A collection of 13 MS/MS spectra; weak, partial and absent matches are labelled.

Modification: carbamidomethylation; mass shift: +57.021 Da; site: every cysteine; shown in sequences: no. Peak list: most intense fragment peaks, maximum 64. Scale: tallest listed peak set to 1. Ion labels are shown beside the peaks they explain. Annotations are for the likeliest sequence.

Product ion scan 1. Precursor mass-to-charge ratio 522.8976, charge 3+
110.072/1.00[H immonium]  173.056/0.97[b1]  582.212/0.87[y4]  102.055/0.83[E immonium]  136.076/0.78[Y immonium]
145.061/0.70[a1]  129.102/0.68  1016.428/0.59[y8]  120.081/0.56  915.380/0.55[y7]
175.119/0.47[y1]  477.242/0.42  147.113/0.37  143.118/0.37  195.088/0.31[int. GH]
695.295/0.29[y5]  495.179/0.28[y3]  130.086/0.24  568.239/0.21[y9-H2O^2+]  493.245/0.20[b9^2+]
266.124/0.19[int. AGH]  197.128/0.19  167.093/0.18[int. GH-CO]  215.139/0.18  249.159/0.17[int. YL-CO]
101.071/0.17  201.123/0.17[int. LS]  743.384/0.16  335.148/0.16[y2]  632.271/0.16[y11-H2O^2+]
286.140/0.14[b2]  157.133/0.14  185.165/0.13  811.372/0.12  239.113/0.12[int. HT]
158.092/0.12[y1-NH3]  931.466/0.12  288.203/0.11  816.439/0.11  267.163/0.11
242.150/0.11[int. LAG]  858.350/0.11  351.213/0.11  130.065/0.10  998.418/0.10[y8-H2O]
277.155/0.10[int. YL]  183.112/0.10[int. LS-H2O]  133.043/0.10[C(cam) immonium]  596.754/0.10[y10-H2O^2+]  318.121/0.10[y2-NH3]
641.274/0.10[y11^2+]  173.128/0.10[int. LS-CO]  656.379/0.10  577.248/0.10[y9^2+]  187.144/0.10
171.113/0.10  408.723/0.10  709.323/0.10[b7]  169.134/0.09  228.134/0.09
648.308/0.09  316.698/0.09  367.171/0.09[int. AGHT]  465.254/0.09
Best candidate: [Carbamyl]-ELAGHTGYLSCCR (99%)
Precursor mass error: -0.3 ppm

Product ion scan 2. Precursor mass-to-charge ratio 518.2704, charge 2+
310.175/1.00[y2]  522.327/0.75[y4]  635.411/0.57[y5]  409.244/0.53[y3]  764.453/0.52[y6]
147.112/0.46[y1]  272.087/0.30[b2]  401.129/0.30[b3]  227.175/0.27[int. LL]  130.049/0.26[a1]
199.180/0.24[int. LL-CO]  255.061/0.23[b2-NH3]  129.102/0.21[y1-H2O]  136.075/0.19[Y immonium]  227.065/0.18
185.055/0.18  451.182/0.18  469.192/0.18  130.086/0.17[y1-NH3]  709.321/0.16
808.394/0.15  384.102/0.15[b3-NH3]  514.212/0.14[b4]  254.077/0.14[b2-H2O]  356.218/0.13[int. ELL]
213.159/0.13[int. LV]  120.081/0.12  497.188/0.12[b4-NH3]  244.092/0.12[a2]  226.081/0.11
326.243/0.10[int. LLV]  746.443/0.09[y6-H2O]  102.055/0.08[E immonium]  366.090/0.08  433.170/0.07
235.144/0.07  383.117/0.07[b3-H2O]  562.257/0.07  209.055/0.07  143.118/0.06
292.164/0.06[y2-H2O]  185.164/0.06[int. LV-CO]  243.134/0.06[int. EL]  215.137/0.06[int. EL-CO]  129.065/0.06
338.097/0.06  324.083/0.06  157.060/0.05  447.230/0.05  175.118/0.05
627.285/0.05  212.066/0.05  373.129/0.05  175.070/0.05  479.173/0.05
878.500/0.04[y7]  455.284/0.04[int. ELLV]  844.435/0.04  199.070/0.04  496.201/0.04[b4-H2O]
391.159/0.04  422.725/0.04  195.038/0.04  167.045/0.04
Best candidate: [Acetyl]-DNELLVYK (99%)
Precursor mass error: -2.1 ppm

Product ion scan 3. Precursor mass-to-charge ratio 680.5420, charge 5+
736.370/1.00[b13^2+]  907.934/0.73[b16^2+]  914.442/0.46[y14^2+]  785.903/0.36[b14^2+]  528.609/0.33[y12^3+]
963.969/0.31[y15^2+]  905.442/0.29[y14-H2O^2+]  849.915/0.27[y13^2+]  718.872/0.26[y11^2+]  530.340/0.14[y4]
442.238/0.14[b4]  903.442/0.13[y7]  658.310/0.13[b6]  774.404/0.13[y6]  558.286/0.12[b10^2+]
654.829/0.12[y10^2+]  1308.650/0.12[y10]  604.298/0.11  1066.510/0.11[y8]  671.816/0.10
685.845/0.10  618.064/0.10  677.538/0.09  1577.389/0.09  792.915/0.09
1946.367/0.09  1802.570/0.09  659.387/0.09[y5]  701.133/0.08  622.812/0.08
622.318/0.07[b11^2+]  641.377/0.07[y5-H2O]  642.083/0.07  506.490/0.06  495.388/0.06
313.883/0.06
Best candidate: GRLDSELRGMQDLVEDFKNKYEDEINKR picked at isotope +1 (90%)

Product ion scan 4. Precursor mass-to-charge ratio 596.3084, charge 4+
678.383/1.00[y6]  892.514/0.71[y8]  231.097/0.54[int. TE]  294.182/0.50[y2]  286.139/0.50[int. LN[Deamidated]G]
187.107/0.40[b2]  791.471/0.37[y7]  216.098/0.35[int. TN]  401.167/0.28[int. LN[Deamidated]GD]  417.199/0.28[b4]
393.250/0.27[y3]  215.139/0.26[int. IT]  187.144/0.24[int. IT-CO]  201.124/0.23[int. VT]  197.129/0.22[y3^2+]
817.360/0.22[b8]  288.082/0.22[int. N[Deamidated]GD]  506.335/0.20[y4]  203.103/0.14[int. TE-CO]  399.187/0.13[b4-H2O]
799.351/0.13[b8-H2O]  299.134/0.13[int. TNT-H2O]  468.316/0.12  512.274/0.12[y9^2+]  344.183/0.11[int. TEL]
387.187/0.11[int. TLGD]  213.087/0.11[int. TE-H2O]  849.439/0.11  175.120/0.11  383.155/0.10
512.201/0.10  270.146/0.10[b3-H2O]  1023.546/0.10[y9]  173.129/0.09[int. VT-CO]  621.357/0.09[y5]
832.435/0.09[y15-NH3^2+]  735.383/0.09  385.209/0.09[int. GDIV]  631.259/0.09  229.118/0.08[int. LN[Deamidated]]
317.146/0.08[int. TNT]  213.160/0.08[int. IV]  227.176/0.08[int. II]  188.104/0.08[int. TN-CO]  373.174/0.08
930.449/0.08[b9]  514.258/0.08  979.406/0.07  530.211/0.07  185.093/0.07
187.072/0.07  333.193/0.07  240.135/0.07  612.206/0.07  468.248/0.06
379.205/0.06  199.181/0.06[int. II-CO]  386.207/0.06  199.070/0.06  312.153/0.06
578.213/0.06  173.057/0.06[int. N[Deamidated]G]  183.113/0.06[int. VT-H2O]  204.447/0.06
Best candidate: SVTELN[Deamidated]GDIITNTMTLGDIVFK (99%)
Precursor mass error: +0.4 ppm

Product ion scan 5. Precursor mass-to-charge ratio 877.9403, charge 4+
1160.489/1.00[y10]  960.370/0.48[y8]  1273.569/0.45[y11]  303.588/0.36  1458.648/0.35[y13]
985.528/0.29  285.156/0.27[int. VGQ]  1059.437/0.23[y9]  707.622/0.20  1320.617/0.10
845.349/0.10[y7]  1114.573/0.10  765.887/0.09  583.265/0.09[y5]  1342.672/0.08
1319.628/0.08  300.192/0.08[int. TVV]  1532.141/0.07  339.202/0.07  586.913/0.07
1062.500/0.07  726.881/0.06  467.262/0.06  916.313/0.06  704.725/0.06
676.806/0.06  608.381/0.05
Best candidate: [Carbamyl]-EQARIKTFRQQHGKTVVGQITVDMMYGGMR (60%)

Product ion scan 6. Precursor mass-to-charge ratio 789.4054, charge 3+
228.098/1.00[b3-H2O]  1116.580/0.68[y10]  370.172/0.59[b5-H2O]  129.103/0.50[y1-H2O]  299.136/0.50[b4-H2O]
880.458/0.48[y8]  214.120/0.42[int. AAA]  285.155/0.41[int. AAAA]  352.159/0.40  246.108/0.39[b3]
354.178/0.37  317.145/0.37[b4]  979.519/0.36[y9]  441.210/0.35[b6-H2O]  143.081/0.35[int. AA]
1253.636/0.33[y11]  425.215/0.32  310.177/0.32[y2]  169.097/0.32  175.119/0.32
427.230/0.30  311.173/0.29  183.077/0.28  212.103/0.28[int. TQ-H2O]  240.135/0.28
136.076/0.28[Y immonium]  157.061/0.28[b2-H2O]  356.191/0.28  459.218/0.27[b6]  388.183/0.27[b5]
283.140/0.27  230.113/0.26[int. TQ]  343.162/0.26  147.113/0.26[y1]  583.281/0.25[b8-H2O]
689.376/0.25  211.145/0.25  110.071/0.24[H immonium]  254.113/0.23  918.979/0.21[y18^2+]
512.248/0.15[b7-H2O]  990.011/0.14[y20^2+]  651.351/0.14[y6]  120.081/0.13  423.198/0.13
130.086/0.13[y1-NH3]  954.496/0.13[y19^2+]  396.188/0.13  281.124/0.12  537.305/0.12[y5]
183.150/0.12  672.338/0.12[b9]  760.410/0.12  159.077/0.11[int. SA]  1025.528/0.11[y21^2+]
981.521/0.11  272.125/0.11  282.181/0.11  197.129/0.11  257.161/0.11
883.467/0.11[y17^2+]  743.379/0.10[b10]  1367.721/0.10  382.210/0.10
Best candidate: SSAAAAAAAAAGQ[Deamidated]IHHVTQNGGLYK (90%)
Precursor mass error: +7.1 ppm

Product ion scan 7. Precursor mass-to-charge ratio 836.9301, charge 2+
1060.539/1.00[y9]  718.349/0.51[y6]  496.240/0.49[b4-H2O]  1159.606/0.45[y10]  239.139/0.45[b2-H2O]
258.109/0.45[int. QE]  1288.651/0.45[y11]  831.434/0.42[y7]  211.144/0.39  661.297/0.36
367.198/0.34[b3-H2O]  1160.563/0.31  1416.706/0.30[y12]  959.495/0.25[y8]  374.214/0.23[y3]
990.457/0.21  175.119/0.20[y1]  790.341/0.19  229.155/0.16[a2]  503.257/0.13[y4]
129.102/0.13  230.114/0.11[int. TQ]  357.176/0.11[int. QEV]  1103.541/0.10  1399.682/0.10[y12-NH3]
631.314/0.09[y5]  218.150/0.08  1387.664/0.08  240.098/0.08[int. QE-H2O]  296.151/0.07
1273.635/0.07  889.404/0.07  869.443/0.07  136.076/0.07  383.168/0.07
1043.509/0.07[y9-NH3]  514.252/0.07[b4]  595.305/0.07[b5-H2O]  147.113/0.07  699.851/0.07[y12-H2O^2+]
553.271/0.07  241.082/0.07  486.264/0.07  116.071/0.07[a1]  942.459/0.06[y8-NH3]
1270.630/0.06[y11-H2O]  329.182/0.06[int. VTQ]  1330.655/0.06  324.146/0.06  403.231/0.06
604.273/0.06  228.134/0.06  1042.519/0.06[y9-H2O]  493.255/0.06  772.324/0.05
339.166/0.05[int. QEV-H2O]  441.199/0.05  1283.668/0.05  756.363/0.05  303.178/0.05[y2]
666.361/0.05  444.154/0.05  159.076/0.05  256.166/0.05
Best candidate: [Acetyl]-TLQEVTQLSQEAQR (99%)
Precursor mass error: +1.7 ppm

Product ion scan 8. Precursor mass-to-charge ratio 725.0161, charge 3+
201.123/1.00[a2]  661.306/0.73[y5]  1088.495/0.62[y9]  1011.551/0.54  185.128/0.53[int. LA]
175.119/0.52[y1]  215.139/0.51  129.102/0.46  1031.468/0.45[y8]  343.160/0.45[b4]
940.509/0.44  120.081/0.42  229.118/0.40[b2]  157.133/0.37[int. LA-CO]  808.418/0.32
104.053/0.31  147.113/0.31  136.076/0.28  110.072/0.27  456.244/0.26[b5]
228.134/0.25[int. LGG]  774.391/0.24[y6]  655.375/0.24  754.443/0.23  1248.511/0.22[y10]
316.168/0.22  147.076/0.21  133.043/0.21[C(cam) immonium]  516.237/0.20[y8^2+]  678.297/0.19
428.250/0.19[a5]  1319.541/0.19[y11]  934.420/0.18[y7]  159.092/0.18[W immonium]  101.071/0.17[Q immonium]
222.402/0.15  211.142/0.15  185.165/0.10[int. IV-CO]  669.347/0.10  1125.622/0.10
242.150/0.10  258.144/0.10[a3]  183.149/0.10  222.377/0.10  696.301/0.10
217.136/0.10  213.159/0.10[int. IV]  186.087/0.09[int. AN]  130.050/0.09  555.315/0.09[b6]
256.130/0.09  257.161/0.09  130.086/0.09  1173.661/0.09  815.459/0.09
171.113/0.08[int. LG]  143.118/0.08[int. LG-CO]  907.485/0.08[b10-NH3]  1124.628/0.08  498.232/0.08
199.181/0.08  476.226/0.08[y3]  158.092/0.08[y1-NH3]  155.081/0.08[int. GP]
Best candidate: DLGGIVLANACGPCIGQWDR picked at isotope +1 (90%)

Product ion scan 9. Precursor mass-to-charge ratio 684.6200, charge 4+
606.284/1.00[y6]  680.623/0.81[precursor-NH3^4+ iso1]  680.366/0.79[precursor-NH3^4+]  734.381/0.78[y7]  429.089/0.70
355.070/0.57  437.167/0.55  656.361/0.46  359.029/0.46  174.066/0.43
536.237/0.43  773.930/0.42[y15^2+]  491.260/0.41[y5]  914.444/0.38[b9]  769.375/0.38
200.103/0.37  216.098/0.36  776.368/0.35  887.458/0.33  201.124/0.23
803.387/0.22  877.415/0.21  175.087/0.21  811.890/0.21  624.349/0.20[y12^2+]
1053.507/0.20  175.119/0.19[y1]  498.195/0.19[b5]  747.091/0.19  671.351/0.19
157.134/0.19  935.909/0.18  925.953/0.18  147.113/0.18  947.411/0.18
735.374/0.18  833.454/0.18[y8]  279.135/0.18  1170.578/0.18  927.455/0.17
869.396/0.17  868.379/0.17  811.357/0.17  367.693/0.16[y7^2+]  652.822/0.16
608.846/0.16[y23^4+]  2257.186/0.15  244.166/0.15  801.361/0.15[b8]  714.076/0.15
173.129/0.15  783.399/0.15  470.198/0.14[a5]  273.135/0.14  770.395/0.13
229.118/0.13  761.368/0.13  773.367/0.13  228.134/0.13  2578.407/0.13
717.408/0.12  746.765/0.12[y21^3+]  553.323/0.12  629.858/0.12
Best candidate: DSTGHVGFIFKNGKITSIVKDSSAAR (90%)
Precursor mass error: +3.9 ppm

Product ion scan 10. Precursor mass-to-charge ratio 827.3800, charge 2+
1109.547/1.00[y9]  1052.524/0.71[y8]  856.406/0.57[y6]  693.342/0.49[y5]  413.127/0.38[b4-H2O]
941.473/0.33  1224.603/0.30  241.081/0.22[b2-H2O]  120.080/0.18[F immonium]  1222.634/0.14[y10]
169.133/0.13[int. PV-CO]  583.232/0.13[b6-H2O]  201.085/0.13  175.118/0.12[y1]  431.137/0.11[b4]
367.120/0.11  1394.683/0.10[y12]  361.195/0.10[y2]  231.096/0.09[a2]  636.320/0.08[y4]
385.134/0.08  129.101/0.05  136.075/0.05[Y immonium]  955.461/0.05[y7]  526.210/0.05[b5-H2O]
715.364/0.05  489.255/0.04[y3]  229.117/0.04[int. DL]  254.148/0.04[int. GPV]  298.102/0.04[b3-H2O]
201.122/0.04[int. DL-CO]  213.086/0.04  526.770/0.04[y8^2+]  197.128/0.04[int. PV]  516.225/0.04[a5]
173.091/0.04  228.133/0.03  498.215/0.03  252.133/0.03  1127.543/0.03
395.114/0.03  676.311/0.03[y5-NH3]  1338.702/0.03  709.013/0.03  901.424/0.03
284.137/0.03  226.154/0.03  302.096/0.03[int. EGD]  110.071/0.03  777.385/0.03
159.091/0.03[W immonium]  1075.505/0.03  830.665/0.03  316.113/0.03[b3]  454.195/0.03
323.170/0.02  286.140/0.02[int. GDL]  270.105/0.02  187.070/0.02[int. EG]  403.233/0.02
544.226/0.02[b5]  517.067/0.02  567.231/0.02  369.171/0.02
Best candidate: EEGDLGPVYGFQWR picked at isotope +1 (90%)

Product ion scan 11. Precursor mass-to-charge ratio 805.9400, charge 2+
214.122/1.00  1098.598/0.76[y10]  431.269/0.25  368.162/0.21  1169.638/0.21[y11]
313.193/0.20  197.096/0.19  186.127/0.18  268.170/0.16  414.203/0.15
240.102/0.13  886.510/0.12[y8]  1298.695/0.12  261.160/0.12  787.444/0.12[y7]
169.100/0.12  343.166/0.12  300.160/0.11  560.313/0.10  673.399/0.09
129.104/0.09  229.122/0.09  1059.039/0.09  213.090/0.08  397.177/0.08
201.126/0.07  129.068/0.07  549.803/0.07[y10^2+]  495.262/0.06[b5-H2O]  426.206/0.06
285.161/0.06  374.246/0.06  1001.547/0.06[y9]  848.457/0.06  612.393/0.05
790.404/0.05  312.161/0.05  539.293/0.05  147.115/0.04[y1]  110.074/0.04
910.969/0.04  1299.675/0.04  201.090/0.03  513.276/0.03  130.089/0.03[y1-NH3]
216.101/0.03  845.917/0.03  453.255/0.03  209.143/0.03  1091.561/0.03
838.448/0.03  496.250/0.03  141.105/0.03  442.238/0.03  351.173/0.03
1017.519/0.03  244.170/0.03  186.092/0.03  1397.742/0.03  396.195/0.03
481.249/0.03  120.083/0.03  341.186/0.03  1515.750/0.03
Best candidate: VDINAPDVEVQGKVK (90%)
Precursor mass error: -1.3 ppm

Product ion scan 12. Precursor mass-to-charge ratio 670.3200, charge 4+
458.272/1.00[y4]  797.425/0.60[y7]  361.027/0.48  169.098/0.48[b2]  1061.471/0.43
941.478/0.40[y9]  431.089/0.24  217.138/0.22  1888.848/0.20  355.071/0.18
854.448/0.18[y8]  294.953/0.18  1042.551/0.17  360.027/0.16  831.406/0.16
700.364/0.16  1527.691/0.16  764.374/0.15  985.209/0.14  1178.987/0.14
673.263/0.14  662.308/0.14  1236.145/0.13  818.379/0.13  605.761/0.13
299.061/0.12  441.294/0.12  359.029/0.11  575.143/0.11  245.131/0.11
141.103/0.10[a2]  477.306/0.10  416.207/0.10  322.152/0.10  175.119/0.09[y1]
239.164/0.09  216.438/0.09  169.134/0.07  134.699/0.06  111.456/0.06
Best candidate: PAPAVGEAEDKEN[Deamidated]QQATSGPNQPSVR (30%); PAPAVGEAEDKENQQ[Deamidated]ATSGPNQPSVR (25%); PAPAVGEAEDKENQ[Deamidated]QATSGPNQPSVR (20%); PAPAVGEAEDKENQQATSGPNQPSVR picked at isotope +1 (15%)

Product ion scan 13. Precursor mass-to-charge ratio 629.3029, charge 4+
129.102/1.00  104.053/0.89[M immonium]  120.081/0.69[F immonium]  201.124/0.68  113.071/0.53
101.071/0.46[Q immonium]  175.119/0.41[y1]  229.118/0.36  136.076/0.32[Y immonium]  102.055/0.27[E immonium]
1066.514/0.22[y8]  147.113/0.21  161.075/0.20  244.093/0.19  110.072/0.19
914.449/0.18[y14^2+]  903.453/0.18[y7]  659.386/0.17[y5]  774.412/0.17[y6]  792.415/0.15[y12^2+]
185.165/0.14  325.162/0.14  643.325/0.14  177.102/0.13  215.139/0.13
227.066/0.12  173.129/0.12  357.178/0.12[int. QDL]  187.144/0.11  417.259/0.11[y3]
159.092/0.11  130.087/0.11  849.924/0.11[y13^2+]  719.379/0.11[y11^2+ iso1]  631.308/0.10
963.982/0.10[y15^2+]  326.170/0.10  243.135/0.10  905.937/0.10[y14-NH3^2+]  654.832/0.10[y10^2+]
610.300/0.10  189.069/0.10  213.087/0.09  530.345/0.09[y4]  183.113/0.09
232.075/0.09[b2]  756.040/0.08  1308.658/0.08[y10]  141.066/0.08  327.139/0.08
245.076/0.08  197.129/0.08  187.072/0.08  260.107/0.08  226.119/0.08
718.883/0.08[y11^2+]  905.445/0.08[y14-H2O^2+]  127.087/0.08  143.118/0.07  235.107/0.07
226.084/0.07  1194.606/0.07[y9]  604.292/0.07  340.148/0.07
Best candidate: [Carbamyl]-GMQDLVEDFKNKYEDEINKR (99%)
Precursor mass error: -1.3 ppm

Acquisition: Sample: Homo sapiens. Digestion was done with trypsin. Precursor fragmentation: HCD.